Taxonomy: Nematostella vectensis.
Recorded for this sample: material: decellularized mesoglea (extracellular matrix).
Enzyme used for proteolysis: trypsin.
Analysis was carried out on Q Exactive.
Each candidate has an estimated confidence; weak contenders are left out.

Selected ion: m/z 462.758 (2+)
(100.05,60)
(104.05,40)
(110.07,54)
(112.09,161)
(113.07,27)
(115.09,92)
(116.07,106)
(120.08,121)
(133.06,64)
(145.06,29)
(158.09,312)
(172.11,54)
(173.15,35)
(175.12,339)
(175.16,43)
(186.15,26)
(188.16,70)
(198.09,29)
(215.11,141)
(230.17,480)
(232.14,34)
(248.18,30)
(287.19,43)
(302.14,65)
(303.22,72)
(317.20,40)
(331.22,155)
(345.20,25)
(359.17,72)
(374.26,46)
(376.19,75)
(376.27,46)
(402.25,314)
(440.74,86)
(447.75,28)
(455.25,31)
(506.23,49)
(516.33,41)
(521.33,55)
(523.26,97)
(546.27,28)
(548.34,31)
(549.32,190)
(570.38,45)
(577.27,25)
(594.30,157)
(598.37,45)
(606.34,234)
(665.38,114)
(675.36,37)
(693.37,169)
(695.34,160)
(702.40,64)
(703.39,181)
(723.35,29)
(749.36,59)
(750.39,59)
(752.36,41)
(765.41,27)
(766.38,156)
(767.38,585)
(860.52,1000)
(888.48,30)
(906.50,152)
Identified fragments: 112.09 is Imm-R-NH3 | 120.08 is Imm-F | 158.09 is y1-NH3 | 175.12 is y1 | 215.11 is y2-NH3 | 230.17 is tag ion | 232.14 is y2 | 302.14 is y3-NH3 | 303.22 is a1 | 331.22 is b1 | 359.17 is y4-NH3 | 374.26 is a2 | 376.19 is y4 | 402.25 is b2 | 506.23 is y5-NH3 | 521.33 is a3 | 523.26 is y5 | 549.32 is b3 | 577.27 is y6-NH3 | 594.30 is y6 | 606.34 is b4 | 665.38 is a5 | 675.36 is b5-H2O | 693.37 is b5 | 750.39 is b6
Call: (tmt)-TAFGSGR (99%)
PTMs: a TMT 6/10/11-plex tag on the N-terminus
Formula: C37[13C]4H66N11[15N]O12
Monoisotopic mass: 923.5028 Da
Share of listed intensity explained: 49%
Bond coverage: 6 of 6
Protein: Peptidase M12A domain-containing protein (NEMVEDRAFT_v1g207958, A7S7E7)
Location: 179-185
Measured neutral mass: 923.501 Da